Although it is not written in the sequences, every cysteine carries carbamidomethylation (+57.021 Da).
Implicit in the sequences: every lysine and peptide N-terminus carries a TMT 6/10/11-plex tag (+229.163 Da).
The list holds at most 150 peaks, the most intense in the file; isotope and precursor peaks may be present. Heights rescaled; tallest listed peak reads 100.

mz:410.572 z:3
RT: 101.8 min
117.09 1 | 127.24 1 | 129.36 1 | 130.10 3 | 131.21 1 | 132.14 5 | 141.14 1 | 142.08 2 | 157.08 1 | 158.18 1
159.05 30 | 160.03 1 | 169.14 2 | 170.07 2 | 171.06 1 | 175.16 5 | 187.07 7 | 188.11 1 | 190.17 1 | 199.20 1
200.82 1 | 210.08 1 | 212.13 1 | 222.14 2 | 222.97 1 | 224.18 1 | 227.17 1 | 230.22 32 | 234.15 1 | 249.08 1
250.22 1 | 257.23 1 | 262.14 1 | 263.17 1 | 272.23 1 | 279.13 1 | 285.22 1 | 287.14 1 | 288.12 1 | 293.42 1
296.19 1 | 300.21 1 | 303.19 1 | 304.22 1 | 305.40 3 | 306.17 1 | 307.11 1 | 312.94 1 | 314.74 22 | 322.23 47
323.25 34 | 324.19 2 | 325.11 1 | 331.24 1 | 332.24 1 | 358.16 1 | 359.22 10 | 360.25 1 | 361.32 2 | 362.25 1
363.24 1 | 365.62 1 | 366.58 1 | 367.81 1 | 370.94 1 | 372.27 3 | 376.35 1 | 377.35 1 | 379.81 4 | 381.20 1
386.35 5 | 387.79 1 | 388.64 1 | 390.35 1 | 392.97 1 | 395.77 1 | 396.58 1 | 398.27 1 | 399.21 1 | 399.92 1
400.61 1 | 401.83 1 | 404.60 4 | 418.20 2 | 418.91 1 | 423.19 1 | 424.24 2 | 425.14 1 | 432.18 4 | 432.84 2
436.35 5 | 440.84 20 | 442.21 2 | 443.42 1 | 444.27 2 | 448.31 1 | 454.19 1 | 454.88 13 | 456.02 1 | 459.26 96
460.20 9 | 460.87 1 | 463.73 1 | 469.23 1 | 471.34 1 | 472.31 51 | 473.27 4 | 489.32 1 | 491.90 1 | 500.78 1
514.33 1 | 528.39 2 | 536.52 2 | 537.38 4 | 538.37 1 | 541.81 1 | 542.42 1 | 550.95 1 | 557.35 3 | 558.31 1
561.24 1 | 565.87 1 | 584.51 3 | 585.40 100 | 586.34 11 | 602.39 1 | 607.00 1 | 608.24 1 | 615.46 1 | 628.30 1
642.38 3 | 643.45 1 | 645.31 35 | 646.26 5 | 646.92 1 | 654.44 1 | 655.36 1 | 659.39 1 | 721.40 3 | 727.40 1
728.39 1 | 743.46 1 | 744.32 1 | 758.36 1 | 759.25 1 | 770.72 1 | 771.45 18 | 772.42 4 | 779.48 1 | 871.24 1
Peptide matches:
  ELLWHFR - 99%
Modified residues: only the fixed ones
Elemental formula: C57[13C]4H89N14[15N]O12
Matched intensity: 71%
Protein: Phosphatidylinositol 4,5-bisphosphate 3-kinase catalytic subunit gamma isoform (PIK3CG, P48736)
Protein positions: 573-579
Fragment assignments:
mz,ion
175.16,y1
322.23,y2
459.26,y3
230.22,y3(2+)
645.31,y4
379.81,y5(2+)
436.35,y6(2+)
359.22,b1
472.31,b2
585.40,b3
771.45,b4
386.35,b4(2+)
454.88,b5(2+)
528.39,b6(2+)
557.35,a3
159.05,immonium W
360.25,b1 M+1
460.20,y3 M+1
473.27,b2 M+1
586.34,b3 M+1
646.26,y4 M+1
772.42,b4 M+1

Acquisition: The sample analysed here came from Homo sapiens. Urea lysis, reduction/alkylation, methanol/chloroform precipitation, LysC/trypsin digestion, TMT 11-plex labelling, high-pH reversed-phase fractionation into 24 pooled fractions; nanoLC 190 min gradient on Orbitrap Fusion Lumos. Sample details: run type: fraction series; strain: Jurkat; material: cells; health: T-cell acute lymphoblastic leukemia cell line; time: 4 hours; tmt channels: vehicle (DMSO) x3, ALV1 1 µM, ALV2 1 µM; fraction: 1. The digest was prepared with trypsin. Fragmentation by CID; spectra measured on Orbitrap Fusion Lumos. Expect fragment mass errors of up to 0.5 m/z.